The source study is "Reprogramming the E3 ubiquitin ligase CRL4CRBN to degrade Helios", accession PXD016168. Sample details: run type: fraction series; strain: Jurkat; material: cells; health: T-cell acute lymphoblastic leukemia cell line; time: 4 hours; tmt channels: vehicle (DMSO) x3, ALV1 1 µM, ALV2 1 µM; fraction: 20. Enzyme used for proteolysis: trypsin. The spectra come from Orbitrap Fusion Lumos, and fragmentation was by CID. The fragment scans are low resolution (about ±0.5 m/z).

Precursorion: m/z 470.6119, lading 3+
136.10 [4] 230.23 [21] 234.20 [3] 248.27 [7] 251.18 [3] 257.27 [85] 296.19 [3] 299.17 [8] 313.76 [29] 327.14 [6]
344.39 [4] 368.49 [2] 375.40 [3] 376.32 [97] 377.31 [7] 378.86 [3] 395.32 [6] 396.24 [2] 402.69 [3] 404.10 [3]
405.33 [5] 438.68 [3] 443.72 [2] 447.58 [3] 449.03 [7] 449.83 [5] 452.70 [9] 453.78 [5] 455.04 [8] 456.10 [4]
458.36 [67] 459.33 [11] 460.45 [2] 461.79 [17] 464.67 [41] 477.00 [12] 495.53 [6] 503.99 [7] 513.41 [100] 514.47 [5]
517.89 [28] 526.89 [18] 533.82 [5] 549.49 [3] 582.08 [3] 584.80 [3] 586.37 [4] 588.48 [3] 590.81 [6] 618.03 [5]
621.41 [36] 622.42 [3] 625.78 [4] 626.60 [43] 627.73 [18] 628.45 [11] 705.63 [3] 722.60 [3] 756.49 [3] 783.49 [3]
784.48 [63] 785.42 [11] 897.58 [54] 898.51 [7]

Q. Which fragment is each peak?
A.
376.32 → y1
513.41 → y2
257.27 → y2^2+
626.60 → y3
313.76 → y3^2+
395.32 → y4^2+
477.00 → y5^2+
458.36 → b2
621.41 → b3
784.48 → b4
897.58 → b5
517.89 → b6^2+
464.67 → prec-H2O^3+
136.10 → Y immonium
377.31 → y1 isotope
459.33 → b2 isotope
514.47 → y2 isotope
622.42 → b3 isotope
627.73 → y3 isotope
785.42 → b4 isotope
898.51 → b5 isotope

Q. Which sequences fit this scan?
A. (tmt)-LDYYLHK(tmt)
Certainty: confident, 99%